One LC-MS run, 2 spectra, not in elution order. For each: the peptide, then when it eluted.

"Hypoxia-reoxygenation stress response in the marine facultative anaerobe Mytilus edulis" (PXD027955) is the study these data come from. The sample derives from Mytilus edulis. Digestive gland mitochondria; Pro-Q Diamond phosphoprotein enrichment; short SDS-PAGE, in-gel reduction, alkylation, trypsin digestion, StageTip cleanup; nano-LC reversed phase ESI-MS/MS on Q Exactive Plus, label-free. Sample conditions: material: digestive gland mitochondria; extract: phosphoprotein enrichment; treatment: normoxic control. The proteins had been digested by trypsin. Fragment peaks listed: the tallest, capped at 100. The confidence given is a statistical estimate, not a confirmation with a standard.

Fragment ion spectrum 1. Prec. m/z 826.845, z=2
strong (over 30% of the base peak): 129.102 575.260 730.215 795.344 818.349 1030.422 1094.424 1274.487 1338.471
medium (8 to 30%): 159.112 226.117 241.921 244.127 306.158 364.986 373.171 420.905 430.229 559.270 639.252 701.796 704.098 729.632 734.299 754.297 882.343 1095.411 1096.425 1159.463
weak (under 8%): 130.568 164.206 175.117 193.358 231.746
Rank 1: SVKDEPDQN(deam)GM(ox)EMR (very likely); alternatively SVKDEPDQN(deam)GMEM(ox)R (long shot)
The peaks do not settle the modification site.
Fragment ions for the first candidate:
159.11: a2
175.12: y1
306.16: y2
373.17: int(KDE)
430.23: b4
559.27: b5
575.26: y5-CH4SO
639.25: y5
754.30: y6
818.35: precursor-NH3++
882.34: y7
1030.42: y9-CH4SO
1094.42: y9
1159.46: y10-CH4SO
1274.49: y11-CH4SO
1338.47: y11
RT: 28.1 min

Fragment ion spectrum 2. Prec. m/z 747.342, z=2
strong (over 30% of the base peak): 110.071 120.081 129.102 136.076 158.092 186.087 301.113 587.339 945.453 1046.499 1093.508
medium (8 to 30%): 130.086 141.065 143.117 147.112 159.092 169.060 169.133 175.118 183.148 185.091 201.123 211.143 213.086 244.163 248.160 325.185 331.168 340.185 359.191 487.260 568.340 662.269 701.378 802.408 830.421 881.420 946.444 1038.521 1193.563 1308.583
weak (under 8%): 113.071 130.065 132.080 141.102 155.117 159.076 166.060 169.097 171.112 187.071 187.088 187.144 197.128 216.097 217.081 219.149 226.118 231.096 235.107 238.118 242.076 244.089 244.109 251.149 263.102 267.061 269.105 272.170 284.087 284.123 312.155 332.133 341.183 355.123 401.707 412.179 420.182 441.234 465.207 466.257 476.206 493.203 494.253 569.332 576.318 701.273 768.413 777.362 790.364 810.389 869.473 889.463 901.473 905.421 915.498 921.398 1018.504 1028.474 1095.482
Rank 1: NADFTN(deam)ENPLETK (near certain)
Fragment ions:
120.08: Imm-F
129.10: y1-H2O
130.09: y1-NH3
147.11: y1
158.09: a2
169.06: b2-NH3
186.09: b2
187.09: b2 13C
248.16: y2
284.09: b3-NH3
301.11: b3
325.19: int(NPL)
340.19: int(PLE)
359.19: y3-H2O
441.23: int(PLET)
569.33: y5-H2O
587.34: y5
701.38: y6
830.42: y7
945.45: y8
1028.47: y9-H2O
1046.50: y9
1193.56: y10
1308.58: y11
RT: 78.3 min